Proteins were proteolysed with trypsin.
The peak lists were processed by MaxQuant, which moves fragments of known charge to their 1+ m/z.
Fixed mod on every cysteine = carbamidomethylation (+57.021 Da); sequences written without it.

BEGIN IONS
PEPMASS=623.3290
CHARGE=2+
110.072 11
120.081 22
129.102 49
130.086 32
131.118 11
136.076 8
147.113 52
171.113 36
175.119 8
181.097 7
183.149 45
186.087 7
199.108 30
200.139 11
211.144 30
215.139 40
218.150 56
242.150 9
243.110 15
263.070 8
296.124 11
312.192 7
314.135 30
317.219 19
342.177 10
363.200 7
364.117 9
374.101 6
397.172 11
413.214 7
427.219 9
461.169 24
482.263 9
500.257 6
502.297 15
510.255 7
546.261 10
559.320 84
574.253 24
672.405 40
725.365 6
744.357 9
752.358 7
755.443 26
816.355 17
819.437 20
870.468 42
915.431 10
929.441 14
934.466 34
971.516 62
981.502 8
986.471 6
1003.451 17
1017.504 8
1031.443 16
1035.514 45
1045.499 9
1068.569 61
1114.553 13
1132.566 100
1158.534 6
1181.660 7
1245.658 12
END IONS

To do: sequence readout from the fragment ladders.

The neutral mass of the precursor (m/z 623.3290, 2+) is 1244.643 Da.

From the C-terminus, the y series, with water plus one proton (19.018) as its origin:
y1 147.113: +128.095 = K
y2 218.150: +71.037 = A
y3 317.219: +99.069 = V
y5 502.297: +185.078 = tentatively A + N, or G + Q, order unknown
y6 559.320: +57.023 = G
y7 672.405: +113.085 = L/I
y8 819.437: +147.032 = M(+15.99)
y9 934.466: +115.029 = D
y10 1035.514: +101.048 = T
y11 1132.566: +97.052 = P
What is left from the last y ion to MH+: 113.08 = L/I

Beginning at a proton (1.007), read the b ions from the N-terminus:
b2 211.144: +210.137 = tentatively L/I + P, order unknown
b3 312.192: +101.048 = T
b4 427.219: +115.027 = D
b5 574.253: +147.034 = M(+15.99)
b7 744.357: +170.104 = tentatively A + V, or G + L/I, order unknown
b9 929.441: +185.084 = tentatively A + N, or G + Q, order unknown
Interval from the last b ion to the full peptide (MH+ less H2O): 298.20 = an unresolved gap

What the steps support is LPTDM[Oxidation]LG[185.084 Da]VAK; they leave the rest open. Mass does not tell L from I, so L stands for either.

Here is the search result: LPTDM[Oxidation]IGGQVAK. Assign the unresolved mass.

GQ weighs 185.080, for the gap of 185.084.
Calculated mass 1244.643 Da; observed 1244.643 Da.

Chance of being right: 0.99
Labelled peaks: 1132.566: y11, 559.320: y6, 971.516: y10-64, 1068.569: y11-64, 218.150: y2, 147.113: y1, 129.102: y1-18, 183.149: a2, 1035.514: y10, 870.468: y9-64, 672.405: y7, 171.113: int IG, 934.466: y9, 130.086: y1-17, 211.144: b2, 199.108: int PT, 314.135: int PTD, 755.443: y8-64, 461.169: int PTDM[Oxidation], 574.253: b5, 819.437: y8, 317.219: y3, 243.110: int GGQ, 502.297: y5, 929.441: b9, 1114.553: y11-18, 1245.658: parent, 200.139: y2-18, 296.124: int PTD-18, 546.261: a5, 342.177: int GGQV, 427.219: b4, 744.357: b7, 364.117: int TDM[Oxidation], 263.070: int DM[Oxidation], 1017.504: y10-18, 510.255: b5-64, 186.087: int GQ, 181.097: int PT-18, 312.192: b3